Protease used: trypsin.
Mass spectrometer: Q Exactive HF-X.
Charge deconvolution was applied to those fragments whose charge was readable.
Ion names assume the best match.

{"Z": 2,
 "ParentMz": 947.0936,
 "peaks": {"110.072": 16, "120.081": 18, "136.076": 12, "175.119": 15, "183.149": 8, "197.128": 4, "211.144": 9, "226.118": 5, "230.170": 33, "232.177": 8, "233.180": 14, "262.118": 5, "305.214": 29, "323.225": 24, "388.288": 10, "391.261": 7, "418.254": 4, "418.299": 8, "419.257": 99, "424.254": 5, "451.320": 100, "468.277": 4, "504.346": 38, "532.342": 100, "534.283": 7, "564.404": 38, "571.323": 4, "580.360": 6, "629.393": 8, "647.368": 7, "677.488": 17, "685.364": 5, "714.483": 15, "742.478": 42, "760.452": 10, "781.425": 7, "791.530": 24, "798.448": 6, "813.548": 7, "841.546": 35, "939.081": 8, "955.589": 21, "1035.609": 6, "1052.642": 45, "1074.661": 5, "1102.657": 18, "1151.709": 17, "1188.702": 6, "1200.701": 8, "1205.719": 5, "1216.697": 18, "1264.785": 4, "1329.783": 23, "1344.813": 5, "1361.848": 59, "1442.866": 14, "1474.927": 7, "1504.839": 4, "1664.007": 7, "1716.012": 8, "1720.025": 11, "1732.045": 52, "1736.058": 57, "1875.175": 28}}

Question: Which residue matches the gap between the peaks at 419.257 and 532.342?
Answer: Peak-to-peak difference 113.085; matches leucine or isoleucine (L/I), residue mass 113.084.

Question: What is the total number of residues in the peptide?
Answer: The peptide is 11 residues long.

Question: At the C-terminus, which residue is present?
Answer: Lysine [K].

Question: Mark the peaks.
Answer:
ion	m/z
F immonium	120.081
internal LP-CO	183.149
internal LP	211.144
internal NF	262.118
tag ion	305.214
a1	391.261
b1	419.257
internal PLVN	424.254
y1	451.320
a2	504.346
b2	532.342
y2	564.404
internal PLVNF	571.323
b3	629.393
y3	677.488
internal PLVNFN	685.364
a4	714.483
b4	742.478
y4	791.530
a5	813.548
b5	841.546
b6	955.589
y6-NH3	1035.609
y6	1052.642
a7	1074.661
b7	1102.657
y7	1151.709
a8	1188.702
b8	1216.697
y8	1264.785
b9	1329.783
y9-NH3	1344.813
y9	1361.848
b10	1442.866
y10	1474.927

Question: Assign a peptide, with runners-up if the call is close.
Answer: [+304.2071]-NLPLVNFNLLK[+304.2071]
Match probability: 0.99

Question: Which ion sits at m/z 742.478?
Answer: mz=742.478; ion=b4; description=the first 4 residues (NLPL), charge 1+

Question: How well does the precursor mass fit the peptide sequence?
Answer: Taking 947.0945 as the calculated m/z, the error equals -1.0 ppm.